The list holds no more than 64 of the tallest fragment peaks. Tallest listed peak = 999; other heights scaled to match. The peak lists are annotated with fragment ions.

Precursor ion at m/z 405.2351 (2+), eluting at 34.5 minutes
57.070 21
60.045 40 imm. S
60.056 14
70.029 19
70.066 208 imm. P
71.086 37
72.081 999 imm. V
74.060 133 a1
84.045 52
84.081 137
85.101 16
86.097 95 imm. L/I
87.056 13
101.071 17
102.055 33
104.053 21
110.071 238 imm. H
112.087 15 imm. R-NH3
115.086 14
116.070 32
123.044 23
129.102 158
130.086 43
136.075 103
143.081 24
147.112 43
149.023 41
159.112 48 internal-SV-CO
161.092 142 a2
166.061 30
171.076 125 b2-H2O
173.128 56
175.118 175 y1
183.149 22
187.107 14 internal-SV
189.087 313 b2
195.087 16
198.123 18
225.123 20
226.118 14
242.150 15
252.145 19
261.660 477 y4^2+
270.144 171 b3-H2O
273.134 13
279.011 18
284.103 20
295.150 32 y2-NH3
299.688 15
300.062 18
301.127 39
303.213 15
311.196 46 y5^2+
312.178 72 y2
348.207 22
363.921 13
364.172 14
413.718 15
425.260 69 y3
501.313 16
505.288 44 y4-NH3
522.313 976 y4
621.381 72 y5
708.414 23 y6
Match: TSVPLHR, secure, 99%
Molecular formula: C35H60N12O10
Precursor error: +0.1 ppm
Intensity explained: 78%
Precursor neutral mass: 808.456 Da

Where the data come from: Species in the dataset: Homo sapiens and Mus musculus. Cleavage enzyme: trypsin. Instrument of acquisition: Q Exactive.